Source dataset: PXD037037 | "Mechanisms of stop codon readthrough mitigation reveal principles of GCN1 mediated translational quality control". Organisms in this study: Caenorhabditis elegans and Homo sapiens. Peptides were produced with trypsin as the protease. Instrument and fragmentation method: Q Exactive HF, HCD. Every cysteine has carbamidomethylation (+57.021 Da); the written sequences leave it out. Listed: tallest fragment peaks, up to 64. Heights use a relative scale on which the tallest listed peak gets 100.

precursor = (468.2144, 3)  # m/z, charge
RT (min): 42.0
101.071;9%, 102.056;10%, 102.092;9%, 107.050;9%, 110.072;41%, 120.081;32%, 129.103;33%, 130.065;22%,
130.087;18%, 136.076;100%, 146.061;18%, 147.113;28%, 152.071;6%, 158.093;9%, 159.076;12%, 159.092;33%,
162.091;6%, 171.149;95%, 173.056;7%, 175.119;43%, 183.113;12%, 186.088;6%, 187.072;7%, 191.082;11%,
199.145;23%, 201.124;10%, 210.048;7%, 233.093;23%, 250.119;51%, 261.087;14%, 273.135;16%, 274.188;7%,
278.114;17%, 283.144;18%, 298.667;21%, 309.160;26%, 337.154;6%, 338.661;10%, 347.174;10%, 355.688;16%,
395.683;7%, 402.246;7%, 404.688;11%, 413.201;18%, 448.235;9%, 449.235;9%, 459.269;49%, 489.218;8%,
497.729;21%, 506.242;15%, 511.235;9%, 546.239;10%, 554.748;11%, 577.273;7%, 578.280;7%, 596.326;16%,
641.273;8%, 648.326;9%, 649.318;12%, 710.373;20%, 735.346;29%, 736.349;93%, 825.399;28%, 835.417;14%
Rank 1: NYNWDNHGQVR 0.99
Modifications: none; Precursor mass error: +2.8 ppm; Explained intensity: 45%; Backbone bonds with an ion: 9 of 10; Protein match: CX domain-containing protein (pqn-83, Q9U2K1); Protein's organism: Caenorhabditis elegans; Observed mass: 1401.621 Da
Fragment matches: {"immonium Q": 101.07, "immonium H": 110.07, "immonium Y": 136.08, "y1-NH3": 158.09, "immonium W": 159.09, "y1": 175.12, "int(GQ)": 186.09, "a2": 250.12, "b2-NH3": 261.09, "y2": 274.19, "b2": 278.11, "y5²⁺": 298.67, "y6-NH3²⁺": 347.17, "y6²⁺": 355.69, "y3": 402.25, "y7-NH3²⁺": 404.69, "y7²⁺": 413.20, "y4": 459.27, "y8-NH3²⁺": 497.73, "y8²⁺": 506.24, "y9-NH3²⁺": 554.75, "y5": 596.33, "y6": 710.37, "y7": 825.40}